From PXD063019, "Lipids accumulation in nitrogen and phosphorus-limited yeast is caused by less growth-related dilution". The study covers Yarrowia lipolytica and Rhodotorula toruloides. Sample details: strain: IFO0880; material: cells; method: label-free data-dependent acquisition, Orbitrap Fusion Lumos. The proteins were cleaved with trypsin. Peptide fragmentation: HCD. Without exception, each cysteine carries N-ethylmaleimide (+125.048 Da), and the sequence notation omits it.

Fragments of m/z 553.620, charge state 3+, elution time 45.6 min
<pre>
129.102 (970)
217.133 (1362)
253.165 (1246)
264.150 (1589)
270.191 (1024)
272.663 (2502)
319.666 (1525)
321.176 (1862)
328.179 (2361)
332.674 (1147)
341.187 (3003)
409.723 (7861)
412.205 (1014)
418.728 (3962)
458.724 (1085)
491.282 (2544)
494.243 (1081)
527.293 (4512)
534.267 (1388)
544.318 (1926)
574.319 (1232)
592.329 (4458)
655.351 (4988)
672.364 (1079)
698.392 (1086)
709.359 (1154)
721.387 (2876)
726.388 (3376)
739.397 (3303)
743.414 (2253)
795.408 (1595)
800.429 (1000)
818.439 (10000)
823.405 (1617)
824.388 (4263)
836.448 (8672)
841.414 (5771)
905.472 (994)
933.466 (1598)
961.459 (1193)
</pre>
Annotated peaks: 129.102 = y1-H2O, 253.165 = b2-NH3, 264.150 = b4++, 270.191 = b2, 319.666 = b5-NH3++, 321.176 = y3, 328.179 = b5++, 409.723 = y8-H2O++, 412.205 = b7++, 418.728 = y8++, 458.724 = y9-NH3++, 491.282 = y5, 494.243 = y10-NH3++, 527.293 = b4, 534.267 = b9++, 574.319 = y6-H2O, 592.329 = y6, 655.351 = b5, 698.392 = a6, 709.359 = b6-NH3, 721.387 = y7-H2O, 726.388 = b6, 739.397 = y7, 795.408 = a7, 818.439 = y8-H2O, 823.405 = b7, 836.448 = y8, 933.466 = y9
Sequences that fit:
1. LREQQAD[-18.0106]PFTGLSSK (prob. 60%)
2. LREQQADPFT[-18.0106]GLSSK (prob. 10%)
These differ only in where the modification sits.
Observed mass: 1657.838 Da